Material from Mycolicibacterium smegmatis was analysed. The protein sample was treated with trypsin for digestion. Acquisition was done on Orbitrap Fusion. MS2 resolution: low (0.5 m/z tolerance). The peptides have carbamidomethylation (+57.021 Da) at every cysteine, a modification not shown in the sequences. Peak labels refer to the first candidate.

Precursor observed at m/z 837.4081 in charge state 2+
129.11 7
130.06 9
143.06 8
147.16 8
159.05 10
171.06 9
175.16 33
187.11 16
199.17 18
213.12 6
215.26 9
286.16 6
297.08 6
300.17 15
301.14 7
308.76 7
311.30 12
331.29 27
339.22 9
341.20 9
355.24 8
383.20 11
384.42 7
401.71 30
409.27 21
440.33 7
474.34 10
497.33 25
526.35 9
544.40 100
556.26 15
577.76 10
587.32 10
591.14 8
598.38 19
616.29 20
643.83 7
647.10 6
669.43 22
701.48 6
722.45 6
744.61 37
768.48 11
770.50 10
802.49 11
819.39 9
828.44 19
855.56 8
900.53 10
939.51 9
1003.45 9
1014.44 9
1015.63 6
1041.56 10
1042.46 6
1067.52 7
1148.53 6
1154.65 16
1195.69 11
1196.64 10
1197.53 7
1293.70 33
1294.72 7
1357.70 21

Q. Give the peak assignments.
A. a(2) (159.05) | y(1) (175.16) | b(2) (187.11) | b(3) (300.17) | y(2) (331.29) | b(4)-H2O (383.20) | y(10)(2+) (544.40) | b(6) (587.32) | y(5)-H2O (598.38) | y(5) or a(7) (616.29) | y(14)(2+) (744.61) | y(7) (802.49) | parent-H2O(2+) (828.44) | y(8)-NH3 (900.53) | y(13)-NH3 (1357.70)

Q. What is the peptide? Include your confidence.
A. ADLTADGLDADAVDRR
Posterior probability: 99%

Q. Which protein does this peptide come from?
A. Bifunctional F420 biosynthesis protein FbiB (fbiB, A0QTG1), residues 322 to 337.

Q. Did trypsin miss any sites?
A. 1: after R15.